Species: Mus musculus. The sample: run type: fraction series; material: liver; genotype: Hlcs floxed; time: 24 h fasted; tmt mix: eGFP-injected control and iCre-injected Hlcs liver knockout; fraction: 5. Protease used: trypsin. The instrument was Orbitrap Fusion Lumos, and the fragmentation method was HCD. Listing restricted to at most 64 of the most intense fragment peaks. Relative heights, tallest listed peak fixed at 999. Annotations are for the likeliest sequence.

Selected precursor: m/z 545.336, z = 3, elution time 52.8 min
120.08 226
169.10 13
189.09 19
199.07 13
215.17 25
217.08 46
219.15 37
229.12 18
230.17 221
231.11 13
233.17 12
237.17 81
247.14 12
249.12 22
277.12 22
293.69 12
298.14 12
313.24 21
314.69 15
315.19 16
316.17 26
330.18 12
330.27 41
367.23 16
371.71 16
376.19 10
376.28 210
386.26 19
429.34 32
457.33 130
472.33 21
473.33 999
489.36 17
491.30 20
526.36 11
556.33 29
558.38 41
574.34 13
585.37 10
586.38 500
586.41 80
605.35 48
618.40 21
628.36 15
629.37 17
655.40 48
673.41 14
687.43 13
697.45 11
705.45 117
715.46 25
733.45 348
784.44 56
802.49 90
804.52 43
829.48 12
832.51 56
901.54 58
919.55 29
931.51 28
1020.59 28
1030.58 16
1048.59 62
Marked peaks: 120.08 = imm(F) | 189.09 = int SE-CO | 199.07 = int SE-H2O | 217.08 = int SE | 219.15 = int FV-CO | 229.12 = int VE | 230.17 = tag ion | 237.17 = y2 2+ | 247.14 = int FV | 249.12 = int EF-CO | 277.12 = int EF | 293.69 = b3 2+ | 330.27 = a1 | 367.23 = b4 2+ | 376.19 = int VEF | 376.28 = y1 | 429.34 = a2 | 457.33 = b2 | 473.33 = y2 | 558.38 = a3 | 586.38 = b3 | 586.41 = y3 | 697.45 = y4-H2O | 705.45 = a4 | 715.46 = y4 | 733.45 = b4 | 802.49 = y5 | 804.52 = a5 | 832.51 = b5 | 901.54 = b6-H2O | 919.55 = b6 | 1020.59 = a7 | 1030.58 = b7-H2O | 1048.59 = b7
Match: K[+229.1629]VEFVSELPK[+229.1629] 0.95
Formula: C71[13C]8H130N14[15N]2O20; Theoretical neutral mass: 1632.9856 Da; Intensity explained: 86%; Taxon: Mus musculus; Precursor neutral mass: 1632.986 Da; Residues whose order the peaks leave open: K1-V2